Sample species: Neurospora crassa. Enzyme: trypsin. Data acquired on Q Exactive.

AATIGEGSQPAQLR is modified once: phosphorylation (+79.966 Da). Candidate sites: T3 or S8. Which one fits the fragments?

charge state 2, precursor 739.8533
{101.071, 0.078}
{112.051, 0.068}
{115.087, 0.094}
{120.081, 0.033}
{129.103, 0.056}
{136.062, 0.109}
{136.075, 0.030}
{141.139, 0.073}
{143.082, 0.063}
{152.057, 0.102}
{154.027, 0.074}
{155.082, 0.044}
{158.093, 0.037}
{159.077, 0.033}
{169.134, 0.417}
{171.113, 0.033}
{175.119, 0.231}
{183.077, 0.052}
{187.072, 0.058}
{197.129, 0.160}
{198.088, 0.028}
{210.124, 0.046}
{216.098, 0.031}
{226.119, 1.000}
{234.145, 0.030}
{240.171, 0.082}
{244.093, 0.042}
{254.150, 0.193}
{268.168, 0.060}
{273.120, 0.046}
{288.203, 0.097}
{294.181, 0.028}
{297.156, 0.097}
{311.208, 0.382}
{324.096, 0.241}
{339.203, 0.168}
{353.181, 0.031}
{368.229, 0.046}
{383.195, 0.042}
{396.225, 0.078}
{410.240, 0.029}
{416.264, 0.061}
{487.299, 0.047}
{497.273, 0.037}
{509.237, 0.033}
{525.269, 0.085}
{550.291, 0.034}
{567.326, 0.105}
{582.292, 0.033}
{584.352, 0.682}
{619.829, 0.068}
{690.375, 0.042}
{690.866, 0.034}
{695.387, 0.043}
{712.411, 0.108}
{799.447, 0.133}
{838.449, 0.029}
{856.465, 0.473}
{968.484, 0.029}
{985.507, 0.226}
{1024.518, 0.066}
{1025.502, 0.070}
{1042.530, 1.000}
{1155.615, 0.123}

b3 at 324.096, y8 at 856.465 and y10 at 1042.530 can be matched with the modification on T3, but not with it on S8. Site = T3; peptide = AAT(ph)IGEGSQPAQLR.

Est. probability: 99%
Assignments:
m/z 101.071: immonium Q
m/z 115.087: a2
m/z 143.082: b2
m/z 158.093: y1-NH3
m/z 159.077: int(GE-CO)
m/z 171.113: int(IG)
m/z 175.119: y1
m/z 187.072: int(GE)
m/z 198.088: int(SQ-H2O)
m/z 216.098: int(SQ)
m/z 226.119: b3-H3PO4
m/z 244.093: int(GEG)
m/z 273.120: int(GSQ)
m/z 288.203: y2
m/z 297.156: int(QPA)
m/z 324.096: b3
m/z 339.203: b4-H3PO4
m/z 396.225: b5-H3PO4
m/z 410.240: int(PAQL)
m/z 416.264: y3
m/z 487.299: y4
m/z 525.269: b6-H3PO4
m/z 567.326: y5-NH3
m/z 582.292: b7-H3PO4
m/z 584.352: y5
m/z 619.829: y12-H3PO4^2
m/z 690.866: p-H3PO4^2
m/z 695.387: y6-NH3
m/z 712.411: y6
m/z 799.447: y7
m/z 838.449: y8-H2O
m/z 856.465: y8
m/z 968.484: y9-NH3
m/z 985.507: y9
m/z 1024.518: y10-H2O
m/z 1025.502: y10-NH3
m/z 1042.530: y10
m/z 1155.615: y11